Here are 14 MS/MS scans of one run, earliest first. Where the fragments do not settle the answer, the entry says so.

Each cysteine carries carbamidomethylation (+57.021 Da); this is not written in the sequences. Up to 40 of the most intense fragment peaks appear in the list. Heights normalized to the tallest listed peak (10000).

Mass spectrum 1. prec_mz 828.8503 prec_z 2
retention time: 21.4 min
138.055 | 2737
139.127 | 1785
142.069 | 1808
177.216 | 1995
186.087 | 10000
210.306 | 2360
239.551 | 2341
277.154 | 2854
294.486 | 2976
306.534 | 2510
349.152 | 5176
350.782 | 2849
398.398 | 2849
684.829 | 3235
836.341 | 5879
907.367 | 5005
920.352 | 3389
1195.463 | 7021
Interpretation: GQYLCQAGDDSNSNK
Match probability: 90%
Other possibilities: none
Elemental formula: C65H101N21O28S
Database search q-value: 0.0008
Cleavage: one end was not made by the enzyme
Fragment matches:
- b2, 186.087
- internal YL, 277.154
- b3, 349.152
- y8, 836.341
- y9, 907.367
- b11, 1195.463

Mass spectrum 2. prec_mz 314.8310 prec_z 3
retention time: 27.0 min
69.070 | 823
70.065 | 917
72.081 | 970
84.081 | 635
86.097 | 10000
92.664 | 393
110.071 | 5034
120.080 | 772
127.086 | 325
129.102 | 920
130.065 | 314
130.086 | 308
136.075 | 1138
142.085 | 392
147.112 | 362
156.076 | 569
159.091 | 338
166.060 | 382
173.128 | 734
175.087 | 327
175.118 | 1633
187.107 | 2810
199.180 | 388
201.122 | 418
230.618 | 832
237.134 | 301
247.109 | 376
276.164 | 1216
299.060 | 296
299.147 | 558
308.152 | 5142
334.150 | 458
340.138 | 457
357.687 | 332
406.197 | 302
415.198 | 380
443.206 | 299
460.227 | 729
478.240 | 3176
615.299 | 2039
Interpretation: IDVHW(+15.99)TR
Match probability: 75%
Other possibilities: none
Fragment matches:
- V immonium, 72.081
- L/I immonium, 86.097
- H immonium, 110.071
- W immonium, 159.091
- y1, 175.118
- a2, 201.122
- y3-H2O++, 230.618
- internal VH, 237.134
- y2, 276.164
- y4-H2O++, 299.147
- y4++, 308.152
- internal HW(+15.99), 340.138
- y5++, 357.687
- y6-H2O++, 406.197
- y6++, 415.198
- y3-H2O, 460.227
- y3, 478.240
- y4, 615.299

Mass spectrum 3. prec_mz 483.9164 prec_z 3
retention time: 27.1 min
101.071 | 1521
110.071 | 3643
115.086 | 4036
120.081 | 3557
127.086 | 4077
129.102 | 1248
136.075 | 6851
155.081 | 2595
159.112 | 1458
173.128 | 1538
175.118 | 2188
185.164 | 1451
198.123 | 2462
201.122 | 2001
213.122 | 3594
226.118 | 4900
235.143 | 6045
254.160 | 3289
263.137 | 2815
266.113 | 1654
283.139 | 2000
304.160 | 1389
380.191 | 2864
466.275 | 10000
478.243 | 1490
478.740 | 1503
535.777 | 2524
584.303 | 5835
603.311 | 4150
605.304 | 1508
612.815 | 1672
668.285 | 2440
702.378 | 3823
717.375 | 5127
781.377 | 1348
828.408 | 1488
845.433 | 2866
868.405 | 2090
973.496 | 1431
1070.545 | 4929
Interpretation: not identified

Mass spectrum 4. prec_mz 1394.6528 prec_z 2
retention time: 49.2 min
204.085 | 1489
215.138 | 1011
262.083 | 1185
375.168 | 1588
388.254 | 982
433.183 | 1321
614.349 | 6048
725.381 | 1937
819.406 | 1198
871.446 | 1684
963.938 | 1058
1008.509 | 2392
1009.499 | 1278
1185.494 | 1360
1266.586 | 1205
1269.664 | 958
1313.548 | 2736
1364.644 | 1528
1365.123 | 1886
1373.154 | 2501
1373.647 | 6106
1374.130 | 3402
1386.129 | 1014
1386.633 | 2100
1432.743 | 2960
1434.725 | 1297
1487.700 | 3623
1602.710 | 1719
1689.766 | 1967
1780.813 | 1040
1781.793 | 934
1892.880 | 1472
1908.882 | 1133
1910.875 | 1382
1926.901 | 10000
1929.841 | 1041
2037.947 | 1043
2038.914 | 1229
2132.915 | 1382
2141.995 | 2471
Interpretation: unassigned

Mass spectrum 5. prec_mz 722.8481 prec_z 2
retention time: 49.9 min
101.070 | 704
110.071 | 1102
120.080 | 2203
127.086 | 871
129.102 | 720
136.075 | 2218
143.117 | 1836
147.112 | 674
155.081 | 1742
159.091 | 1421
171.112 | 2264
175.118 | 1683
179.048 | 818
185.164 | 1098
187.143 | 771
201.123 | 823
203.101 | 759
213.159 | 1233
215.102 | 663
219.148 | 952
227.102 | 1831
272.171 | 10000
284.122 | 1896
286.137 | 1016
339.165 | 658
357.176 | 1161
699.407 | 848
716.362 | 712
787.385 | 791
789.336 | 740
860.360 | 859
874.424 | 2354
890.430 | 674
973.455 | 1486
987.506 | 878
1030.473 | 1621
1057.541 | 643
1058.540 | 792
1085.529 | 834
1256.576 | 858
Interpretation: GSVTFHCALGPEVA
Match probability: 80%
Other possibilities: none
Fragment matches:
- H immonium, 110.071
- F immonium, 120.080
- y2-H2O, 171.112
- b7, 789.336
- b8, 860.360
- b9, 973.455
- b10, 1030.473
- b12, 1256.576

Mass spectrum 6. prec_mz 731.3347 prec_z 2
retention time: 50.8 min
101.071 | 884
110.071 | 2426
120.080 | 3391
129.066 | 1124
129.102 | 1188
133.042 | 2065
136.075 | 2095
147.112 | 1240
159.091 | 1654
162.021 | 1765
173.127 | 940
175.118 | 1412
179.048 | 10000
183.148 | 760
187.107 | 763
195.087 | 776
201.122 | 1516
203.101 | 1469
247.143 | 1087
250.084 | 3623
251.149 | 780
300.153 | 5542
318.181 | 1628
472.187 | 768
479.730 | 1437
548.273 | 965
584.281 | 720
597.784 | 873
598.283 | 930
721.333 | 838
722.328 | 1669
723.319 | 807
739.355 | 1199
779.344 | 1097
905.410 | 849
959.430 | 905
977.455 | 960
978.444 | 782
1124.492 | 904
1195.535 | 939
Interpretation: QCSILHGPTFAAC
Match probability: 75%
Other possibilities: none
Fragment matches:
- a1, 101.071
- H immonium, 110.071
- F immonium, 120.080
- C(cam) immonium, 133.042
- internal SI-CO, 173.127
- y1, 179.048
- internal HG, 195.087
- internal SI, 201.122
- y2, 250.084
- internal LH, 251.149
- b4-NH3, 472.187
- b5-H2O, 584.281
- b11-H2O++, 597.784
- b11-NH3++, 598.283
- b6-H2O, 721.333
- parent-H2O++, 722.328
- y7, 723.319
- b6, 739.355
- b7-NH3, 779.344
- b9-NH3, 977.455
- b11-NH3, 1195.535

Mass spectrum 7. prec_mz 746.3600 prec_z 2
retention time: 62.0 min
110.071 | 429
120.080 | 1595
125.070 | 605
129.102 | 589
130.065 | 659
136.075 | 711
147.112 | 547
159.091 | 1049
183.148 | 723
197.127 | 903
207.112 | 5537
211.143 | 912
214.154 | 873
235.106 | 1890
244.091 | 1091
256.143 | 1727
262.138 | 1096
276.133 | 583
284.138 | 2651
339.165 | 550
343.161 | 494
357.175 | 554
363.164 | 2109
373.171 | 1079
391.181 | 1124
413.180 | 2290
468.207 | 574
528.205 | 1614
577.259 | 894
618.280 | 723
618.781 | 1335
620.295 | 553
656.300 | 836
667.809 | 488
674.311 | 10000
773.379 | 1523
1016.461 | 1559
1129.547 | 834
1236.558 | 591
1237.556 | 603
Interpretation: SFQINEVPWEDK
Match probability: 99%
Other possibilities: none
Elemental formula: C68H98N16O22
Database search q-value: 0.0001
Cleavage: one end was not made by the enzyme
Fragment matches:
- F immonium, 120.080
- y1-H2O, 129.102
- y1, 147.112
- W immonium, 159.091
- internal VP, 197.127
- a2, 207.112
- b2, 235.106
- internal NE, 244.091
- internal PW-CO, 256.143
- y2, 262.138
- internal FQ, 276.133
- internal PW, 284.138
- internal INE-H2O, 339.165
- internal NEV, 343.161
- internal INE, 357.175
- b3, 363.164
- y3-H2O, 373.171
- y3, 391.181
- internal PWE, 413.180
- internal PWED, 528.205
- y4, 577.259
- y10-H2O++, 620.295
- y5-H2O, 656.300
- y5, 674.311
- y6, 773.379
- y8, 1016.461
- y9, 1129.547

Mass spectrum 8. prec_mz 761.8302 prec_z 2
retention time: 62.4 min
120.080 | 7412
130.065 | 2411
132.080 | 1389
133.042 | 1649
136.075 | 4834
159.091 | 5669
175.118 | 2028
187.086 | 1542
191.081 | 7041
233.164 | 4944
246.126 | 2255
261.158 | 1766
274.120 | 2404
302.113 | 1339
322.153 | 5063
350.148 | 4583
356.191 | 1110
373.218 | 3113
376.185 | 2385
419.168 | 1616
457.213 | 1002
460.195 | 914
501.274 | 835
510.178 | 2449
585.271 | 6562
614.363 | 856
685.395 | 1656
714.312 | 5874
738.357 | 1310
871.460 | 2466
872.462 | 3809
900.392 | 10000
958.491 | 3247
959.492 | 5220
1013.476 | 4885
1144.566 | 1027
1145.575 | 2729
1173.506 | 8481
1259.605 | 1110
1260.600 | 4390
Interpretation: YWCLWEGAQN(-17.03)GR
Match probability: 55%
Other possibilities: YWCLWEGAQ(-17.03)NGR, 15%
Fragment matches, assuming the first:
- C(cam) immonium, 133.042
- Y immonium, 136.075
- W immonium, 159.091
- y1, 175.118
- internal CL-CO, 246.126
- internal CL, 274.120
- a2, 322.153
- b2, 350.148
- y4, 457.213
- b3, 510.178
- y6, 585.271
- y7, 714.312
- y8, 900.392
- y9, 1013.476
- y10, 1173.506

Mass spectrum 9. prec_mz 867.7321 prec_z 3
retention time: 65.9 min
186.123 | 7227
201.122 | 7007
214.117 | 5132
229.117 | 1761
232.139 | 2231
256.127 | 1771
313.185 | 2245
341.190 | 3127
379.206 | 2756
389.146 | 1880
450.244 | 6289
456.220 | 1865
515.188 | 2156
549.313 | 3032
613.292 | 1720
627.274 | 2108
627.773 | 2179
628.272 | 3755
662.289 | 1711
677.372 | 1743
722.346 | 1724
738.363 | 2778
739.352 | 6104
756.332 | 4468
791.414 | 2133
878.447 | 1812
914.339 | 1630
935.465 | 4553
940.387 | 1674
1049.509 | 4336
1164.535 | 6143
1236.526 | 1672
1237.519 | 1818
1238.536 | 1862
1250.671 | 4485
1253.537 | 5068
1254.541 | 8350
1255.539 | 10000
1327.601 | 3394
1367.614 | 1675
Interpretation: NVVDGQPFTNW(+15.99)YDNGSNQVAFGR
Match probability: 65%
Other possibilities: NVVDGQP(+15.99)FTNWYDNGSNQVAFGR, 5%
Fragment matches, assuming the first:
- a2, 186.123
- b2, 214.117
- y2, 232.139
- b3, 313.185
- y3, 379.206
- y4, 450.244
- y5, 549.313
- b6, 613.292
- internal PFTNW(+15.99), 662.289
- y6, 677.372
- y13-H2O++, 756.332
- y7, 791.414
- y8, 878.447
- y9, 935.465
- y10, 1049.509
- y11, 1164.535
- y12, 1327.601

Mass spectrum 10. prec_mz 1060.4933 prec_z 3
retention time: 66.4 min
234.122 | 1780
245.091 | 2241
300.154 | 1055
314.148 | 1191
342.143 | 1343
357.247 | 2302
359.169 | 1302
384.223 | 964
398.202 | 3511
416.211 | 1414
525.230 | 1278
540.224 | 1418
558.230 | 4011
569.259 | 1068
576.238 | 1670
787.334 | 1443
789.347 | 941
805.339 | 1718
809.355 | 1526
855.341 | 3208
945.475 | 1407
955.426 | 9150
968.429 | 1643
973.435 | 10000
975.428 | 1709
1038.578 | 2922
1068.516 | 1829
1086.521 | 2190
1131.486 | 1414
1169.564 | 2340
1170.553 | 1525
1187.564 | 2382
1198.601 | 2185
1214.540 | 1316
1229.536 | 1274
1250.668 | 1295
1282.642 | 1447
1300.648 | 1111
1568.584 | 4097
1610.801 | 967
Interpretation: no reliable match

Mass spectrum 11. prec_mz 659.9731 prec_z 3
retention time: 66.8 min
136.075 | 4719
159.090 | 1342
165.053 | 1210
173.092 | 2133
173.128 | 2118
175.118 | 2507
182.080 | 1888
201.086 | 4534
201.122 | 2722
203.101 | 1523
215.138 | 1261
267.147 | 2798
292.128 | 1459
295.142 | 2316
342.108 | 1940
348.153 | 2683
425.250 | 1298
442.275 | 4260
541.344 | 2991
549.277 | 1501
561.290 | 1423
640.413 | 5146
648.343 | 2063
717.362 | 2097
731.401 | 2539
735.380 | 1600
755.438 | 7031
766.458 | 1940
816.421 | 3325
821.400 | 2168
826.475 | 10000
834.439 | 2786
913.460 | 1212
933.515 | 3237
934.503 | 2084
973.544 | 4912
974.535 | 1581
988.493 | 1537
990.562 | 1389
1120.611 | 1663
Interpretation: PTHVNVSVVMAEVDGTCY
Match probability: 90%
Other possibilities: none
Elemental formula: C84H132N22O29S2
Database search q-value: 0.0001
Fragment matches:
- Y immonium, 136.075
- y1, 182.080
- y2, 342.108
- b5, 549.277
- b6, 648.343
- b7-H2O, 717.362
- b7, 735.380
- b8-H2O, 816.421
- b8, 834.439
- b9, 933.515

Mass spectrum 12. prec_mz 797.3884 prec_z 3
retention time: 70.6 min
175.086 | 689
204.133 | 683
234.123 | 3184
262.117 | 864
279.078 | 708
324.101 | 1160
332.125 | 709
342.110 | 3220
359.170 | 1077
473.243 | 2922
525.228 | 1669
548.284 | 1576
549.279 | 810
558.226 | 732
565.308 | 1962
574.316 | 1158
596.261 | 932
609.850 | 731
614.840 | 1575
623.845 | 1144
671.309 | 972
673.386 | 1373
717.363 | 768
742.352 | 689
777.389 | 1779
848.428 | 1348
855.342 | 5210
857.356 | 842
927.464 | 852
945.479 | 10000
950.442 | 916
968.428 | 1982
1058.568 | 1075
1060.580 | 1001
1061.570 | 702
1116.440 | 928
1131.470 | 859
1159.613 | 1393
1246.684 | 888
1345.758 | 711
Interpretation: LAGK(+43.01)PTHVNVSVVMAEVDGTCY
Match probability: 20%
Other possibilities: (+43.01)-LAGKPTHVNVSVVMAEVDGTCY, 10%
Fragment matches, assuming the first:
- y2-H2O, 324.101
- internal MAE, 332.125
- y2, 342.110
- internal PTHVN, 549.279
- b11-H2O++, 565.308
- b11++, 574.316
- b12-H2O++, 614.840
- b12++, 623.845
- b13++, 673.386
- b10, 1060.580
- b12, 1246.684
- b13, 1345.758

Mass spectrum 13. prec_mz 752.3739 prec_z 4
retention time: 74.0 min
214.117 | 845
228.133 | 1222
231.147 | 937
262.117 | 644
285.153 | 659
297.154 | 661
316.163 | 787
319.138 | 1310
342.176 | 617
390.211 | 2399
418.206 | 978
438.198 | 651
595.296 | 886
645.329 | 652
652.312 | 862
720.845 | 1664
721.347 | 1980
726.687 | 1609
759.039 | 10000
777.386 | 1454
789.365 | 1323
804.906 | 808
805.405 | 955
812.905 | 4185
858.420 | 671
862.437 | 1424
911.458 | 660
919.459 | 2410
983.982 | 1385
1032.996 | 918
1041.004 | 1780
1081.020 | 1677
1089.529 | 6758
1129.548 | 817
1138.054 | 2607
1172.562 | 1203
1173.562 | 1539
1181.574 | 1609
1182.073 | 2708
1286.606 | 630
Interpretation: GFGGVQVSPPNENVAIHNPFRPW(+15.99)WER
Match probability: 35%
Other possibilities: GFGGVQVSPPNENVAIHNPFRPWW(+15.99)ER, 35%
Fragment matches, assuming the first:
- internal NV, 214.117
- internal VQ, 228.133
- b3, 262.117
- internal GVQ, 285.153
- b4, 319.138
- internal GGVQ, 342.176
- a5, 390.211
- b5, 418.206
- internal PPNE, 438.198
- y8++, 595.296
- b7, 645.329
- y9++, 652.312
- y10++, 720.845
- y10++ isotope, 721.347
- y17+++, 726.687
- y18+++, 759.039
- y11++, 777.386
- y5, 789.365
- y12++, 812.905
- y13++, 862.437
- y14++, 919.459
- y15++, 983.982
- y16++, 1041.004
- y17-NH3++, 1081.020
- y17++, 1089.529
- y18-NH3++, 1129.548
- y18++, 1138.054
- y8-NH3, 1172.562
- y8-NH3 isotope, 1173.562
- y19++, 1181.574
- y19++ isotope, 1182.073
- y9-NH3, 1286.606

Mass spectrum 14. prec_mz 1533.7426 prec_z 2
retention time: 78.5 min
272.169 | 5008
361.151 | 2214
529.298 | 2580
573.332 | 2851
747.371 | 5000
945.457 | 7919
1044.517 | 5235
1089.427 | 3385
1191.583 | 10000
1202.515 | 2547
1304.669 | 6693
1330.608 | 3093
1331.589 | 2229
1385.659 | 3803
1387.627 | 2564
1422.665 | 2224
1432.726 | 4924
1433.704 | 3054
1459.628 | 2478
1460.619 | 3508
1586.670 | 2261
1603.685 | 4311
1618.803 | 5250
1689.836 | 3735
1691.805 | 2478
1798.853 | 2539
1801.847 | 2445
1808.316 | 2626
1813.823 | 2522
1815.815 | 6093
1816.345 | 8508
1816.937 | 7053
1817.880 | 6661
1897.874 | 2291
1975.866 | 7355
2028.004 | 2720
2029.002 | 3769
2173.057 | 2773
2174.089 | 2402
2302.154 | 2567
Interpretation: HSDGQLQEGSPIQAWQLFVNEESTIPR
Match probability: 90%
Other possibilities: none
Elemental formula: C134H204N38O45
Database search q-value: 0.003
Cleavage: one end was not made by the enzyme
Fragment matches:
- y2, 272.169
- y5, 573.332
- y8, 945.457
- y9, 1044.517
- y10, 1191.583
- y11, 1304.669
- y12, 1432.726
- y13, 1618.803
- y14, 1689.836
- y15, 1817.880
- y17, 2028.004
- y17 isotope, 2029.002

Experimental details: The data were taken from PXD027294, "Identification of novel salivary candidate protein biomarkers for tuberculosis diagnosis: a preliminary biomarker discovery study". The sample derives from Homo sapiens. Sample conditions: material: saliva. enzyme=trypsin. These are HCD spectra acquired on Q Exactive.